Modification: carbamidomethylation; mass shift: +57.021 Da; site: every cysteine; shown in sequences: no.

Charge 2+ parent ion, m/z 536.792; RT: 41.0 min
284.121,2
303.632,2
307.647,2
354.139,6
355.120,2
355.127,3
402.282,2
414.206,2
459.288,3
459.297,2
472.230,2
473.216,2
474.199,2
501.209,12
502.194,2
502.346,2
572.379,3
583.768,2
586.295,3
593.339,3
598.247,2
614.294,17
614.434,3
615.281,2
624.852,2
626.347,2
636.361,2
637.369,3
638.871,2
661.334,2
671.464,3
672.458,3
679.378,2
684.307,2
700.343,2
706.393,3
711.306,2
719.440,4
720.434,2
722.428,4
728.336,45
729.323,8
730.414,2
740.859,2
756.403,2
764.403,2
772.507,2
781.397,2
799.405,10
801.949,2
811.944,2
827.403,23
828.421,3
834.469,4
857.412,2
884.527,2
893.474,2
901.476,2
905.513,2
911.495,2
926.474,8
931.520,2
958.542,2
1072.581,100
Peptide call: none found

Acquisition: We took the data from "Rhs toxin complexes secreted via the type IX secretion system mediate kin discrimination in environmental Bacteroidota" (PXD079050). The biological material was derived from Chryseobacterium nematophagum. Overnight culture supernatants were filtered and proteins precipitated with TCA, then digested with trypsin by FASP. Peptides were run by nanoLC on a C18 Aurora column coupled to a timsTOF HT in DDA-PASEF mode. Sample details: material: culture supernatant (secreted proteins); genotype: wild type; time: overnight culture; extract: TCA precipitation. Protease for the digest: trypsin. The measurements were made on timsTOF HT.